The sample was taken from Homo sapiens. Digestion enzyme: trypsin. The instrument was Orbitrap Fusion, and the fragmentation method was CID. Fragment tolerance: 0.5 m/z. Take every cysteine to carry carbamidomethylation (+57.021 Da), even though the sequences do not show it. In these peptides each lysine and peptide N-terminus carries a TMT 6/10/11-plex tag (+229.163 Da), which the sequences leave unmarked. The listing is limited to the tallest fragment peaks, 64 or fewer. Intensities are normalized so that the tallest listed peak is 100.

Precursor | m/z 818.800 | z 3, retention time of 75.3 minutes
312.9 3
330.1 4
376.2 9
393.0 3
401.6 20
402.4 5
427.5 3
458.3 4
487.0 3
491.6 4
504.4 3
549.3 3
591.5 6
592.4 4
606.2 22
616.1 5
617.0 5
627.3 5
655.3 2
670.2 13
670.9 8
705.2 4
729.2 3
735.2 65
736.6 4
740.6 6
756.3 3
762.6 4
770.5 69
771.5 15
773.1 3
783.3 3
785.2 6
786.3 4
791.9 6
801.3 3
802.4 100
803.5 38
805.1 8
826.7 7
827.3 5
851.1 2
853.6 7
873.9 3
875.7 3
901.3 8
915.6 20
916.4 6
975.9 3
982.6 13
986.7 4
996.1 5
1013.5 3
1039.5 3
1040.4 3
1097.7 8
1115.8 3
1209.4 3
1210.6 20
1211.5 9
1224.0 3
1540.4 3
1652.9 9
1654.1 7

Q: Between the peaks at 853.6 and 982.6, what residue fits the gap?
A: The spacing comes out at 129.0. That corresponds to glutamate (E), residue mass 129.0.

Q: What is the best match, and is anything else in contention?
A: GLGGILLEDIEEALPNSQK - confident

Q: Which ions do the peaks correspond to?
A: y5 = 802.4 | b13²⁺ = 770.5 | b12²⁺ = 735.2 | y5 iso1 = 803.5 | b10²⁺ = 606.2 | b10 = 1210.6 | y5²⁺ = 401.6 | y6 = 915.6 | b11²⁺ or y10-H2O²⁺ = 670.2 | b8 = 982.6 | b10 iso1 = 1211.5 | y1 = 376.2 | b14 = 1652.9 | b7 = 853.6 | b14 iso1 = 1654.1 | y6 iso1 = 916.4 | y3 = 591.5 | b6 = 740.6 | b5 = 627.3 | y7 = 986.7 | y6²⁺ = 458.3 | b15²⁺ = 875.7 | y12²⁺ = 801.3 | y2 = 504.4